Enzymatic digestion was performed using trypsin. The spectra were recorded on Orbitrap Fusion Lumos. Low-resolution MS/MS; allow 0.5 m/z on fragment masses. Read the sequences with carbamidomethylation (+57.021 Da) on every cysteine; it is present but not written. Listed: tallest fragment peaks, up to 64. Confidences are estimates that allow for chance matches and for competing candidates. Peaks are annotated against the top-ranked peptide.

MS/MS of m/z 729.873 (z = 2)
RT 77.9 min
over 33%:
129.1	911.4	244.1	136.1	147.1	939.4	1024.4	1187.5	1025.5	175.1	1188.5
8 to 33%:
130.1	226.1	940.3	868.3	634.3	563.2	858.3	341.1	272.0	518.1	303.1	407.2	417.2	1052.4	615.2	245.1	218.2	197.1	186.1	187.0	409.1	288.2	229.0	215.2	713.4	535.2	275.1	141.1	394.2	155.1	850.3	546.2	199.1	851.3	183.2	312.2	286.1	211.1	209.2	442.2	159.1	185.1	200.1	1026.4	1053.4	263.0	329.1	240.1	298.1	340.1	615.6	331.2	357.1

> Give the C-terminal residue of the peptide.
Lysine, K.

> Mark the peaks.
a1+ at 129.1, imm(Y) at 136.1, y1+ at 147.1, y2-H2O+ at 226.1, y2+ at 244.1, b2-NH3+ at 303.1, y3+ at 407.2, b3-NH3+ at 417.2, a4+ at 535.2, b4-NH3+ at 546.2, b4+ at 563.2, b5+ at 634.3, b7-H2O+ at 850.3, b7+ at 868.3, b8+ at 939.4, b8+ iso1 at 940.3, y9+ at 1025.5, y9+ iso1 at 1026.4, b9+ at 1052.4, b9+ iso1 at 1053.4

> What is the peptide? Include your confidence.
- RYNEAFSAIYPK, secure